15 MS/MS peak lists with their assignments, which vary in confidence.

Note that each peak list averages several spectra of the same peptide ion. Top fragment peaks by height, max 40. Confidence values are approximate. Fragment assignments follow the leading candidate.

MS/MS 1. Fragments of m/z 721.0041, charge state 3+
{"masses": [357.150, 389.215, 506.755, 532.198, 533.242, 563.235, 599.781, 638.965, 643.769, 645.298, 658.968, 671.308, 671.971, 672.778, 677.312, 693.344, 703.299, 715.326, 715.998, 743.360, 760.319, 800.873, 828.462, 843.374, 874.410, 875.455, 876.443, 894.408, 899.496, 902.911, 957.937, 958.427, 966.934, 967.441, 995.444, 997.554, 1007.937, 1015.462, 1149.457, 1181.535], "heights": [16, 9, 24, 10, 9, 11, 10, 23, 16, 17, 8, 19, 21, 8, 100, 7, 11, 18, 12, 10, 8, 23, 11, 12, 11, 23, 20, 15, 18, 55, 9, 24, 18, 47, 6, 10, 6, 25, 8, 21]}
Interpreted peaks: 357.150 -> b3, 389.215 -> y4, 506.755 -> y10²⁺, 599.781 -> y12²⁺, 643.769 -> b12²⁺, 677.312 -> y20³⁺, 715.326 -> precursor-NH3³⁺, 743.360 -> y15²⁺, 800.873 -> y16²⁺, 843.374 -> b16²⁺, 874.410 -> y17²⁺, 875.455 -> y9, 876.443 -> y9 13C, 894.408 -> y18-NH3²⁺, 902.911 -> y18²⁺, 957.937 -> y19-H2O²⁺, 958.427 -> y19-NH3²⁺, 966.934 -> y19²⁺, 995.444 -> y10-NH3, 1007.937 -> b20²⁺, 1015.462 -> y20²⁺, 1149.457 -> b11, 1181.535 -> y12-NH3
Top hit: MPQGFDTSVGEHGTQLSGGQK - 99%

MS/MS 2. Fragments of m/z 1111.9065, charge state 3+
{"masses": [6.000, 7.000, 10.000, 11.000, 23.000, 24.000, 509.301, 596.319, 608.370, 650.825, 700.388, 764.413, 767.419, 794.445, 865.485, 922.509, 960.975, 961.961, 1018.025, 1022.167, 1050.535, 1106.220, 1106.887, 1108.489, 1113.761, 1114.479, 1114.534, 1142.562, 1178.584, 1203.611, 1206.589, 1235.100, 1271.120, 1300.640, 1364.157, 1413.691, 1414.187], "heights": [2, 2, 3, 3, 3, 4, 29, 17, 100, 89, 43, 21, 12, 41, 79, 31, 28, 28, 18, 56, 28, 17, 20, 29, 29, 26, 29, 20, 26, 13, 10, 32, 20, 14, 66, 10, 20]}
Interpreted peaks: 509.301 -> b6, 596.319 -> internal-PAAVWA, 608.370 -> b7, 650.825 -> y12²⁺, 700.388 -> y6, 794.445 -> b8, 865.485 -> b9, 922.509 -> b10, 1022.167 -> y31³⁺, 1106.220 -> precursor-NH3³⁺, 1142.562 -> y22²⁺, 1203.611 -> y11, 1206.589 -> y24²⁺, 1235.100 -> y25²⁺, 1300.640 -> y12
Top hit: LGVPAAVWAGGANAPMSAADLLPPGHPDPSVLER - 90%

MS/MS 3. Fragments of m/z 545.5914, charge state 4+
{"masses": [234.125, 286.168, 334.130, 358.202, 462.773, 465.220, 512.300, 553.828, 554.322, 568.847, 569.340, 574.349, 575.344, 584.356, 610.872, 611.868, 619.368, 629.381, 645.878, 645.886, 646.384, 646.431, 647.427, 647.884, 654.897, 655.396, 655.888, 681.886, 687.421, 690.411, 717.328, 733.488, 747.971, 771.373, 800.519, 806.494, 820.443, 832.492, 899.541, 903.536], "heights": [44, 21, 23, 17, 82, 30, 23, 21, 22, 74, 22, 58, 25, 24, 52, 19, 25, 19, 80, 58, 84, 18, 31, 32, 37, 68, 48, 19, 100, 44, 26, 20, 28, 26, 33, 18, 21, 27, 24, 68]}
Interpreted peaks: 286.168 -> internal-LTA, 462.773 -> b8²⁺, 512.300 -> b9²⁺, 568.847 -> b10²⁺, 569.340 -> b10²⁺ 13C, 574.349 -> y6, 575.344 -> y6 13C, 610.872 -> b11-NH3²⁺, 619.368 -> b11²⁺, 645.886 -> b12-H2O²⁺, 646.384 -> b12-NH3²⁺, 654.897 -> b12²⁺, 681.886 -> b13-NH3²⁺, 687.421 -> y7, 690.411 -> b13²⁺, 800.519 -> y8
Top hit: LHAVRPLHVLTAAILTAALAK - 90%

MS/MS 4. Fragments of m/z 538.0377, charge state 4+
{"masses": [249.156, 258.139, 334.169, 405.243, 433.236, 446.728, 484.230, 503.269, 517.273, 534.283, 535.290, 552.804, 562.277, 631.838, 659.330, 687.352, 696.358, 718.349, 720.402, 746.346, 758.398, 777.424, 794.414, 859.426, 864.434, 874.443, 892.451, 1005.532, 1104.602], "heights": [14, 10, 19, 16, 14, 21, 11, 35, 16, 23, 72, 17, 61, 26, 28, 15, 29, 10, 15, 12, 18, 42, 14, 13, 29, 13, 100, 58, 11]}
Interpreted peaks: 249.156 -> a2, 258.139 -> internal-SAV, 334.169 -> b3, 405.243 -> a4, 433.236 -> b4, 446.728 -> y9²⁺, 484.230 -> internal-PVESA, 503.269 -> y10²⁺, 534.283 -> a5, 535.290 -> y5, 552.804 -> y11²⁺, 562.277 -> b5, 631.838 -> y13²⁺, 659.330 -> b6, 687.352 -> y14-H2O²⁺, 696.358 -> y14²⁺, 720.402 -> y7, 758.398 -> b7, 777.424 -> y8, 794.414 -> y16²⁺, 892.451 -> y9, 1005.532 -> y10, 1104.602 -> y11
Top hit: LYGVEPVESAVLN(deam)GGKPGPHK - 99%
Species: Zea mays

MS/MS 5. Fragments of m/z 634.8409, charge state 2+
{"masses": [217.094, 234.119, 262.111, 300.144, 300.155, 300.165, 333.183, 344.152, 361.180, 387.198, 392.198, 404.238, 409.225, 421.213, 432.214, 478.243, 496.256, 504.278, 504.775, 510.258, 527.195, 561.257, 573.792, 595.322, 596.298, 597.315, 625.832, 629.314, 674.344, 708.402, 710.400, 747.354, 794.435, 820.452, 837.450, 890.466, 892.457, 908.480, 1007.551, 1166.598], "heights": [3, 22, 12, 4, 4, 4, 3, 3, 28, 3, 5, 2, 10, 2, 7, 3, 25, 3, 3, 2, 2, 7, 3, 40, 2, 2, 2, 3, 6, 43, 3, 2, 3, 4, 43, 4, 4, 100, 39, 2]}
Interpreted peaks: 234.119 -> a2, 262.111 -> b2, 300.155 -> internal-VAE, 333.183 -> a3, 344.152 -> b3-NH3, 361.180 -> b3, 392.198 -> y3-NH3, 409.225 -> y3, 421.213 -> internal-VSPH, 432.214 -> b4, 478.243 -> y4-H2O, 496.256 -> y4, 504.278 -> y9²⁺, 504.775 -> y9²⁺ 13C, 561.257 -> b5, 595.322 -> y5, 625.832 -> precursor-H2O²⁺, 674.344 -> b6, 708.402 -> y6, 837.450 -> y7, 890.466 -> y8-H2O, 908.480 -> y8, 1007.551 -> y9
Top hit: NFVAEIVSPHR - 99%

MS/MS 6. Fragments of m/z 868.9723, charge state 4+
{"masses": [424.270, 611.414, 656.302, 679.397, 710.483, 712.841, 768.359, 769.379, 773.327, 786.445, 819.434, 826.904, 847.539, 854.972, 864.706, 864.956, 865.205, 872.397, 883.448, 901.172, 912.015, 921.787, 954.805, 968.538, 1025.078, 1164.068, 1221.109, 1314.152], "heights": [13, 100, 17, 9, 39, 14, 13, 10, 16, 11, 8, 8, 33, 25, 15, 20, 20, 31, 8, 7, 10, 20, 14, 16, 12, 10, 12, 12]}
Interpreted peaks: 424.270 -> y7²⁺, 611.414 -> y5, 656.302 -> b11²⁺, 679.397 -> y11²⁺, 710.483 -> y6, 712.841 -> b12²⁺, 769.379 -> b13²⁺, 773.327 -> b6, 786.445 -> y13²⁺, 847.539 -> y7, 854.972 -> y14²⁺, 864.706 -> precursor-NH3⁴⁺, 864.956 -> precursor-NH3⁴⁺ 13C, 865.205 -> precursor-NH3⁴⁺ 13C2, 872.397 -> b7, 921.787 -> b23³⁺, 954.805 -> b24³⁺, 968.538 -> y16²⁺, 1025.078 -> y17²⁺, 1164.068 -> b20²⁺
Top hit: LSQFC(cam)HVPVENILNIHDVPNLWHVPLILR - 90%

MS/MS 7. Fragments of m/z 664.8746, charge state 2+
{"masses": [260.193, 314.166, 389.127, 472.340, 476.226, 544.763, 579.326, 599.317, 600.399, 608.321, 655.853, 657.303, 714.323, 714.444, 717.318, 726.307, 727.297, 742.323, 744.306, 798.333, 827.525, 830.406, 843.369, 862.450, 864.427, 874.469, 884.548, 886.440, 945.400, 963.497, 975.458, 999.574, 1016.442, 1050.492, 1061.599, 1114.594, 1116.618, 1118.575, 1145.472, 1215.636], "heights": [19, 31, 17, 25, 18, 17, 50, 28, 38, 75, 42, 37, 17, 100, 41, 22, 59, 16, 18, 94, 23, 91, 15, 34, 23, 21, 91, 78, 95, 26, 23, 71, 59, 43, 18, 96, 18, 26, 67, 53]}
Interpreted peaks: 260.193 -> y2, 389.127 -> internal-TDDG, 472.340 -> y4, 599.317 -> y11-H2O²⁺, 600.399 -> y5, 608.321 -> y11²⁺, 655.853 -> precursor-H2O²⁺, 714.444 -> y6, 827.525 -> y7, 884.548 -> y8, 999.574 -> y9, 1114.594 -> y10, 1215.636 -> y11
Top hit: LTDDGLNQVLLK - 99%

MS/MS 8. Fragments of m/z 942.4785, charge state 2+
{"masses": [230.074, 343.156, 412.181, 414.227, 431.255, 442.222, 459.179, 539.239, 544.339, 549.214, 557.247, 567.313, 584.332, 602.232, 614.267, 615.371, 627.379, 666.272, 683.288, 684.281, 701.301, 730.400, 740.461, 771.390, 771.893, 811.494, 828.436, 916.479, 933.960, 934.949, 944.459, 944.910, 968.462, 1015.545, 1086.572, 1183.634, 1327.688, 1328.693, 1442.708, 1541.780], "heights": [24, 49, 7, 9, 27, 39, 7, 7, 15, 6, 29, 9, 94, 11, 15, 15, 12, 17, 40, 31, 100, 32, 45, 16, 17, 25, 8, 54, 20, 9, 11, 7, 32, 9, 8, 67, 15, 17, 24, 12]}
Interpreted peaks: 230.074 -> b2, 343.156 -> b3, 414.227 -> y4-NH3, 431.255 -> y4, 442.222 -> b4, 539.239 -> b5-H2O, 544.339 -> y5, 557.247 -> b5, 614.267 -> b6, 615.371 -> y6, 683.288 -> b7-H2O, 684.281 -> b7-NH3, 701.301 -> b7, 730.400 -> y7, 771.390 -> y15²⁺, 771.893 -> y15²⁺ 13C, 916.479 -> y8, 933.960 -> precursor-NH3²⁺, 968.462 -> b10, 1015.545 -> y9, 1086.572 -> y10, 1183.634 -> y11, 1327.688 -> y13, 1328.693 -> y13 13C, 1442.708 -> y14, 1541.780 -> y15
Top hit: N(deam)NIVDGSPAVWDALGLNK - 80% / NN(deam)IVDGSPAVWDALGLNK - 20%
The doubt is over which residue is modified.
Species: Zea mays

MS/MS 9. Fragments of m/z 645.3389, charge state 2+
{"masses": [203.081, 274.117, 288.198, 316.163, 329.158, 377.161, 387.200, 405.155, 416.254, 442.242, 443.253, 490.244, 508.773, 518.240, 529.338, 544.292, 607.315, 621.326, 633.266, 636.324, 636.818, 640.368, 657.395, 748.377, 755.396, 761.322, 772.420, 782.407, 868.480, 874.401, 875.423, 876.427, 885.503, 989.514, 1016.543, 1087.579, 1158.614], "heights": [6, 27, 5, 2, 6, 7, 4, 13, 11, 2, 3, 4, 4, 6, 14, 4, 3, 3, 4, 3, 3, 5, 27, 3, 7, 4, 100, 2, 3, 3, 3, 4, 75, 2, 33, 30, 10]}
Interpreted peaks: 203.081 -> b2, 274.117 -> b3, 288.198 -> y2, 316.163 -> internal-AMI, 377.161 -> a4, 387.200 -> internal-AAMI, 405.155 -> b4, 416.254 -> y3, 443.253 -> y7²⁺, 490.244 -> a5, 508.773 -> y8²⁺, 518.240 -> b5, 529.338 -> y4, 544.292 -> y9²⁺, 633.266 -> b6, 636.324 -> precursor-H2O²⁺, 636.818 -> precursor-NH3²⁺, 640.368 -> y5-NH3, 657.395 -> y5, 755.396 -> y6-NH3, 761.322 -> b7, 772.420 -> y6, 868.480 -> y7-NH3, 874.401 -> b8, 885.503 -> y7, 1016.543 -> y8, 1087.579 -> y9, 1158.614 -> y10
Top hit: MAAMIDQLQIR - 99%

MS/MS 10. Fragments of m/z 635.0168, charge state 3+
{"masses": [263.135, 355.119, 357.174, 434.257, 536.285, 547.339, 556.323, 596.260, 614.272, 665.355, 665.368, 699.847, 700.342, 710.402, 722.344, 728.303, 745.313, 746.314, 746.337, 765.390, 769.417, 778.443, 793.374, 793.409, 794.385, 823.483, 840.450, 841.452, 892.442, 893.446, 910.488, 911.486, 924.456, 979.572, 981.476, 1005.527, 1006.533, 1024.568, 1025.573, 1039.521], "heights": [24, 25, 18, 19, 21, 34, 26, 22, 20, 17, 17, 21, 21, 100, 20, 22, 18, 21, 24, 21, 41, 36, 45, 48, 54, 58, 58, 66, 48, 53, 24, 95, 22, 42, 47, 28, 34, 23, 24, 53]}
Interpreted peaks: 434.257 -> y4, 547.339 -> y5, 710.402 -> y6, 793.409 -> b8, 823.483 -> y7, 924.456 -> b9, 979.572 -> y9, 981.476 -> b10
Top hit: LSTSHGPIMGVLYLSTVK - 90%

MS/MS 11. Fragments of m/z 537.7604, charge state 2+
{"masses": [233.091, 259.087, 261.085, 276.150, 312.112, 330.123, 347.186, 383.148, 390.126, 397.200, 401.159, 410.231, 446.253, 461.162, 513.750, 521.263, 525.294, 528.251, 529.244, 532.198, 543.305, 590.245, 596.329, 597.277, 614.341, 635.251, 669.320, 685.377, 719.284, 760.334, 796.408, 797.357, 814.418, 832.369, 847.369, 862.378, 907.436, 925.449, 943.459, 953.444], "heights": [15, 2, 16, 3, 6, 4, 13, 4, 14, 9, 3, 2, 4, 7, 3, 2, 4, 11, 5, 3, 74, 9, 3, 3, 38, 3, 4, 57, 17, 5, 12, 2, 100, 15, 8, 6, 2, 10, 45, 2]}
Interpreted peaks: 233.091 -> a2, 259.087 -> internal-EE, 261.085 -> b2, 276.150 -> y2, 312.112 -> internal-EEA-H2O, 330.123 -> internal-EEA, 347.186 -> y3, 390.126 -> b3, 397.200 -> internal-PVAE, 401.159 -> internal-EEAA, 446.253 -> y4, 461.162 -> b4, 525.294 -> y5-H2O, 532.198 -> b5, 543.305 -> y5, 596.329 -> y6-H2O, 614.341 -> y6, 685.377 -> y7, 796.408 -> y8-H2O, 814.418 -> y8, 925.449 -> y9-H2O, 943.459 -> y9
Top hit: MEEAAPVAEK - 99%

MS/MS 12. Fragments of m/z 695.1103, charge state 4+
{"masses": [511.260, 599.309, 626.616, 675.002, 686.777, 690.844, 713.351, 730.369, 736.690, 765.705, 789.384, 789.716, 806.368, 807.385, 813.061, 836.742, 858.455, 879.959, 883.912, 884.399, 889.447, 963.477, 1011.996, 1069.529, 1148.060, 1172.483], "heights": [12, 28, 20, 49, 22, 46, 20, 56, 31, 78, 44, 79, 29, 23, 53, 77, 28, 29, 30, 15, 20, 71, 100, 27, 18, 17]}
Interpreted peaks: 511.260 -> y9²⁺, 675.002 -> y17³⁺, 690.844 -> precursor-NH3⁴⁺, 730.369 -> y7, 736.690 -> y19³⁺, 765.705 -> y20³⁺, 789.384 -> y21³⁺, 789.716 -> y21³⁺ 13C, 813.061 -> y22³⁺, 836.742 -> y23³⁺, 858.455 -> y8, 963.477 -> y16²⁺, 1011.996 -> y17²⁺, 1069.529 -> b12-NH3, 1148.060 -> y20²⁺
Top hit: LGVAAASANPPHFIHLC(cam)YKPTDGNVK - 90%

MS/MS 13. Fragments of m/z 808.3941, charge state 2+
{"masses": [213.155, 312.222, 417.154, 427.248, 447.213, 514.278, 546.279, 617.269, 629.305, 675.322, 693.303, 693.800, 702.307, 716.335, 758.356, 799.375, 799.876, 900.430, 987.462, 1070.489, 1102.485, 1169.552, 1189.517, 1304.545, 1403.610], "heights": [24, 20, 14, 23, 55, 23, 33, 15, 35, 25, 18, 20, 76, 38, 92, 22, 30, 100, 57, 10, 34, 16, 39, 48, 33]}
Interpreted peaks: 213.155 -> b2, 312.222 -> b3, 417.154 -> internal-VDSD, 427.248 -> b4, 447.213 -> y4, 514.278 -> b5, 546.279 -> y5, 629.305 -> b6, 675.322 -> y6, 693.303 -> y13-H2O²⁺, 693.800 -> y13-NH3²⁺, 702.307 -> y13²⁺, 716.335 -> b7, 799.375 -> precursor-H2O²⁺, 799.876 -> precursor-NH3²⁺, 900.430 -> y8, 987.462 -> y9, 1070.489 -> b10, 1102.485 -> y10, 1169.552 -> b11, 1189.517 -> y11, 1304.545 -> y12, 1403.610 -> y13
Top hit: LVVDSDSPQEVDANK - 99%

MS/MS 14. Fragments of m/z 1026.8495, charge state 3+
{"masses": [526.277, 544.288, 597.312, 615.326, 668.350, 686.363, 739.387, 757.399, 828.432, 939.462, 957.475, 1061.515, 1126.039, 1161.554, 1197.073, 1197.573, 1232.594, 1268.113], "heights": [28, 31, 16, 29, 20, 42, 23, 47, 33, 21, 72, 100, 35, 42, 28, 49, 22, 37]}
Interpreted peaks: 526.277 -> b5-H2O, 544.288 -> b5, 597.312 -> b6-H2O, 615.326 -> b6, 668.350 -> b7-H2O, 686.363 -> b7, 739.387 -> b8-H2O, 757.399 -> b8, 828.432 -> b9, 939.462 -> b10-H2O, 957.475 -> b10, 1061.515 -> y20²⁺, 1126.039 -> y21²⁺, 1161.554 -> y22²⁺, 1197.073 -> y23²⁺, 1197.573 -> y23²⁺ 13C, 1232.594 -> y24²⁺, 1268.113 -> y25²⁺
Top hit: LTETVAAAAEPPTIQISRPDPDQADAASSR - 60%

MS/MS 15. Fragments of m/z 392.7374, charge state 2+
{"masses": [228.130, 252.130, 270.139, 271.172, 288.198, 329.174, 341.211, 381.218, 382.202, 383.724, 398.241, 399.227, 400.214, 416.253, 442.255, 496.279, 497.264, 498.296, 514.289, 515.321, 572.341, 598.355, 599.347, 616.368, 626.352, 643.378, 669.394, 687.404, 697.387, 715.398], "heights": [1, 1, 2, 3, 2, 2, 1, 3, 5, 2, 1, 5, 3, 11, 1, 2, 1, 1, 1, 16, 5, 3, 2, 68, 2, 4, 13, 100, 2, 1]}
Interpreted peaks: 228.130 -> internal-VQ, 252.130 -> b3-H2O, 270.139 -> b3, 271.172 -> y2-NH3, 288.198 -> y2, 329.174 -> internal-TVQ, 341.211 -> internal-VQI, 383.724 -> precursor-H2O²⁺, 398.241 -> y3-H2O, 399.227 -> y3-NH3, 400.214 -> internal-ATVQ, 416.253 -> y3, 442.255 -> internal-TVQI, 497.264 -> b5, 498.296 -> y4-NH3, 515.321 -> y4, 598.355 -> y5-H2O, 599.347 -> y5-NH3, 616.368 -> y5, 669.394 -> y6-H2O, 687.404 -> y6
Top hit: PATVQIR - 99%
Species: Zea mays

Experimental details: The sample was prepared from Zea mays. Fragmentation mode: CID.